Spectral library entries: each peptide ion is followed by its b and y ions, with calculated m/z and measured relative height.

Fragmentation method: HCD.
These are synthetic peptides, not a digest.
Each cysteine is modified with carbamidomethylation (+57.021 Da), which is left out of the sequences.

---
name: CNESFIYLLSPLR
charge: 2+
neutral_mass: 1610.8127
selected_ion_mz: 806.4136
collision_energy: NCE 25
msms:
- [175.119, 4, "y1"]
- [275.081, 33, "b2"]
- [288.203, 1, "y2"]
- [385.256, 39, "y3"]
- [404.123, 39, "b3"]
- [472.288, 98, "y4"]
- [491.155, 17, "b4"]
- [585.372, 46, "y5"]
- [638.224, 13, "b5"]
- [698.456, 44, "y6"]
- [751.308, 18, "b6"]
- [861.519, 100, "y7"]
- [914.371, 9, "b7"]
- [974.603, 58, "y8"]
- [1027.455, 13, "b8"]
- [1121.672, 34, "y9"]
- [1140.539, 12, "b9"]
- [1208.704, 46, "y10"]
- [1227.571, 4, "b10"]
- [1337.746, 24, "y11"]
- [1437.708, 1, "b12"]
- [1451.789, 3, "y12"]

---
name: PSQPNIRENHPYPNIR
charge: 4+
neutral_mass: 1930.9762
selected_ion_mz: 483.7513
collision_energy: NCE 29
msms:
- [175.119, 5, "y1"]
- [185.092, 6, "b2"]
- [250.153, 5, "y4^2"]
- [288.203, 1, "y2"]
- [313.151, 4, "b3"]
- [331.685, 1, "y5^2"]
- [380.211, 40, "y6^2"]
- [391.863, 6, "b10^3"]
- [402.246, 1, "y3"]
- [424.214, 3, "b11^3"]
- [448.741, 1, "y7^2"]
- [461.741, 1, "b8^2"]
- [478.569, 8, "b12^3"]
- [499.299, 100, "y4"]
- [505.762, 2, "y8^2"]
- [518.762, 7, "b9^2"]
- [524.246, 2, "b5"]
- [540.618, 30, "y13^3"]
- [548.934, 1, "b14^3"]
- [570.283, 2, "y9^2"]
- [583.304, 5, "y14^3"]
- [587.292, 40, "b10^2"]
- [612.315, 43, "y15^3"]
- [635.818, 1, "b11^2"]
- [648.334, 1, "y10^2"]
- [662.362, 10, "y5"]
- [717.350, 1, "b12^2"]
- [759.415, 20, "y6"]
- [761.897, 2, "y12^2"]
- [793.432, 1, "b7"]
- [810.424, 33, "y13^2"]
- [822.898, 1, "b14^2"]
- [1036.517, 6, "b9"]

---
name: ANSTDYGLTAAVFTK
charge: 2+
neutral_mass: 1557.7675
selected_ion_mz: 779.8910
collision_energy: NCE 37
msms:
- [147.113, 37, "y1"]
- [186.087, 88, "b2"]
- [248.160, 75, "y2"]
- [273.119, 21, "b3"]
- [369.213, 4, "y7^2"]
- [395.229, 100, "y3"]
- [489.194, 4, "b5"]
- [494.297, 45, "y4"]
- [565.334, 33, "y5"]
- [636.372, 26, "y6"]
- [737.419, 43, "y7"]
- [850.503, 12, "y8"]
- [907.525, 43, "y9"]
- [1070.588, 16, "y10"]
- [1185.615, 12, "y11"]
- [1286.663, 5, "y12"]
- [1373.695, 3, "y13"]

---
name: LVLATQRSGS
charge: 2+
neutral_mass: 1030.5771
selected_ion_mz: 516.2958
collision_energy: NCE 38
msms:
- [106.050, 1, "y1"]
- [163.071, 1, "y2"]
- [213.160, 56, "b2"]
- [250.103, 1, "y3"]
- [318.159, 2, "y6^2"]
- [326.244, 7, "b3"]
- [397.281, 1, "b4"]
- [406.204, 6, "y4"]
- [410.220, 1, "y8^2"]
- [534.263, 11, "y5"]
- [635.311, 45, "y6"]
- [706.348, 61, "y7"]
- [782.488, 1, "b7"]
- [819.432, 100, "y8"]
- [918.500, 8, "y9"]

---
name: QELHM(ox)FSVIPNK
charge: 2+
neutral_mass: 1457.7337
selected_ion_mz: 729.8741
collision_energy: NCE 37
msms:
- [147.113, 15, "y1"]
- [258.108, 12, "b2"]
- [261.156, 41, "y2"]
- [358.208, 100, "y3"]
- [371.193, 8, "b3"]
- [471.293, 7, "y4"]
- [508.251, 9, "b4"]
- [655.287, 5, "b5"]
- [657.393, 2, "y6"]
- [802.355, 3, "b6"]
- [804.461, 2, "y7"]
- [951.497, 2, "y8"]
- [988.456, 4, "b8"]
- [1101.540, 2, "b9"]

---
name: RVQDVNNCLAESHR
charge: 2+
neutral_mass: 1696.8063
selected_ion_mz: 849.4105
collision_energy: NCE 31
msms:
- [175.119, 95, "y1"]
- [312.178, 14, "y2"]
- [384.235, 10, "b3"]
- [399.210, 53, "y3"]
- [499.262, 100, "b4"]
- [771.360, 11, "y13^2"]
- [826.417, 11, "b7"]
- [986.447, 11, "y8"]
- [1100.490, 14, "y9"]
- [1199.559, 68, "y10"]
- [1299.611, 34, "b11"]
- [1523.702, 28, "b13"]
- [1541.713, 16, "y13"]

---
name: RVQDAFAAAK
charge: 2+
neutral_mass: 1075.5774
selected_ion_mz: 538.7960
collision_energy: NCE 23
msms:
- [147.113, 53, "y1"]
- [218.150, 38, "y2"]
- [289.187, 21, "y3"]
- [394.706, 31, "b7^2"]
- [430.225, 37, "b8^2"]
- [499.262, 55, "b4"]
- [578.330, 54, "y6"]
- [717.368, 14, "b6"]
- [788.405, 46, "b7"]
- [859.442, 66, "b8"]
- [930.479, 100, "b9"]

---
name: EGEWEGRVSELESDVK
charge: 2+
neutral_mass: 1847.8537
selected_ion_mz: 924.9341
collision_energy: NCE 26
msms:
- [147.113, 40, "y1"]
- [246.181, 100, "y2"]
- [448.240, 29, "y4"]
- [577.283, 10, "y5"]
- [690.367, 7, "y6"]
- [767.381, 43, "y13^2"]
- [802.347, 21, "b14^2"]
- [851.881, 17, "b15^2"]
- [860.413, 46, "y15^2"]
- [906.441, 40, "y8"]
- [1159.501, 9, "b10"]
- [1401.628, 22, "b12"]
- [1603.687, 47, "b14"]
- [1702.755, 10, "b15"]

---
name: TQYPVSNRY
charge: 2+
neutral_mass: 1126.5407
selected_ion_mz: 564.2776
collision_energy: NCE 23
msms:
- [182.081, 19, "y1"]
- [230.114, 82, "b2"]
- [338.182, 1, "y2"]
- [368.193, 5, "y6^2"]
- [393.177, 41, "b3"]
- [449.725, 30, "y7^2"]
- [452.225, 2, "y3"]
- [473.741, 2, "b8^2"]
- [490.230, 1, "b4"]
- [513.754, 2, "y8^2"]
- [539.257, 6, "y4"]
- [589.298, 1, "b5"]
- [638.326, 3, "y5"]
- [676.330, 1, "b6"]
- [735.378, 100, "y6"]
- [898.442, 63, "y7"]
- [1026.500, 1, "y8"]

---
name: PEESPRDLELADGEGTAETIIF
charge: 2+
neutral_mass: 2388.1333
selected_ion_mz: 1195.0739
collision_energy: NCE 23
msms:
- [227.103, 8, "b2"]
- [279.170, 19, "y2"]
- [356.145, 16, "b3"]
- [392.254, 3, "y3"]
- [443.177, 11, "b4"]
- [493.302, 6, "y4"]
- [622.345, 3, "y5"]
- [696.331, 3, "b6"]
- [705.331, 4, "b13^2"]
- [769.852, 5, "b14^2"]
- [798.363, 4, "b15^2"]
- [811.358, 8, "b7"]
- [848.887, 21, "b16^2"]
- [851.451, 5, "y8"]
- [884.405, 20, "b17^2"]
- [924.442, 11, "b8"]
- [925.463, 6, "y17^2"]
- [948.927, 58, "b18^2"]
- [980.494, 37, "y9"]
- [999.450, 100, "b19^2"]
- [1017.505, 2, "y19^2"]
- [1037.515, 13, "y10"]
- [1053.485, 34, "b9"]
- [1055.992, 100, "b20^2"]
- [1082.026, 5, "y20^2"]
- [1112.534, 86, "b21^2"]
- [1152.542, 5, "y11"]
- [1166.569, 32, "b10"]
- [1223.579, 5, "y12"]
- [1237.606, 27, "b11"]
- [1336.663, 4, "y13"]
- [1352.633, 52, "b12"]
- [1409.654, 7, "b13"]
- [1538.697, 20, "b14"]
- [1595.718, 3, "b15"]
- [1696.766, 11, "b16"]
- [1767.803, 6, "b17"]
- [1896.846, 9, "b18"]
- [1997.893, 4, "b19"]

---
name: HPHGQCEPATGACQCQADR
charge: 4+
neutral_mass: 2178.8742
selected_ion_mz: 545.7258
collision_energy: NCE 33
msms:
- [175.119, 55, "y1"]
- [235.119, 41, "b2"]
- [361.183, 84, "y3"]
- [423.669, 65, "b7^2"]
- [472.196, 32, "b8^2"]
- [489.242, 74, "y4"]
- [507.714, 32, "b9^2"]
- [558.238, 40, "b10^2"]
- [586.749, 72, "b11^2"]
- [622.267, 71, "b12^2"]
- [649.261, 100, "y17^3"]
- [649.272, 100, "y5"]
- [777.331, 78, "y6"]
- [846.327, 31, "b15^2"]
- [846.331, 31, "b7"]

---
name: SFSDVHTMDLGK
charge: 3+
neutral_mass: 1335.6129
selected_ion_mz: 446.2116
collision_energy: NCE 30
msms:
- [147.113, 33, "y1"]
- [159.113, 31, "y3^2"]
- [204.134, 51, "y2"]
- [235.108, 31, "b2"]
- [317.218, 72, "y3"]
- [401.200, 67, "y7^2"]
- [432.245, 10, "y4"]
- [450.734, 38, "y8^2"]
- [508.247, 14, "y9^2"]
- [551.763, 100, "y10^2"]
- [563.286, 23, "y5"]
- [625.298, 9, "y11^2"]
- [664.333, 69, "y6"]
- [801.392, 45, "y7"]
- [1020.409, 3, "b9"]

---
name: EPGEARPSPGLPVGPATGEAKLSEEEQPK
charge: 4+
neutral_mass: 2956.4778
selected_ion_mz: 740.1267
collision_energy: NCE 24
msms:
- [244.166, 3, "y2"]
- [372.224, 1, "y3"]
- [538.605, 7, "y15^3"]
- [546.278, 5, "b11^2"]
- [557.613, 3, "y16^3"]
- [579.804, 2, "y10^2"]
- [594.804, 1, "b12^2"]
- [622.986, 100, "y18^3"]
- [630.309, 1, "y5"]
- [644.325, 1, "y11^2"]
- [644.338, 1, "b13^2"]
- [660.681, 3, "y19^3"]
- [672.836, 3, "y12^2"]
- [672.849, 3, "b14^2"]
- [712.039, 3, "y21^3"]
- [723.360, 3, "y13^2"]
- [741.050, 9, "y22^3"]
- [773.401, 1, "y23^3"]
- [807.404, 28, "y15^2"]
- [807.418, 28, "b17^2"]
- [825.434, 1, "y24^3"]
- [835.915, 37, "y16^2"]
- [835.928, 37, "b18^2"]
- [846.384, 2, "y7"]
- [849.113, 3, "y25^3"]
- [885.449, 12, "y17^2"]
- [900.450, 3, "b19^2"]
- [911.135, 4, "y27^3"]
- [933.976, 64, "y18^2"]
- [959.468, 2, "y8"]
- [1091.548, 4, "b11"]

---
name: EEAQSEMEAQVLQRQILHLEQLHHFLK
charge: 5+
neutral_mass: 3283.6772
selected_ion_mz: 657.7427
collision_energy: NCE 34
msms:
- [147.113, 74, "y1"]
- [259.092, 70, "b2"]
- [260.197, 45, "y2"]
- [272.666, 7, "y4^2"]
- [330.130, 10, "b3"]
- [407.265, 55, "y3"]
- [458.188, 15, "b4"]
- [544.324, 56, "y4"]
- [582.830, 24, "y9^2"]
- [604.685, 8, "y14^3"]
- [647.371, 16, "y15^3"]
- [651.359, 43, "y10^2"]
- [681.383, 41, "y5"]
- [685.065, 48, "y16^3"]
- [707.901, 19, "y11^2"]
- [718.088, 61, "y17^3"]
- [760.774, 35, "y18^3"]
- [784.453, 100, "y19^3"]
- [827.468, 80, "y20^3"]
- [828.473, 56, "y13^2"]
- [871.148, 43, "y21^3"]
- [914.162, 13, "y22^3"]
- [922.526, 17, "y7"]
- [943.173, 18, "y23^3"]
- [1027.094, 14, "y16^2"]
- [1051.568, 38, "y8"]
- [1052.552, 19, "y26^3"]
- [1164.652, 25, "y9"]
- [1301.711, 21, "y10"]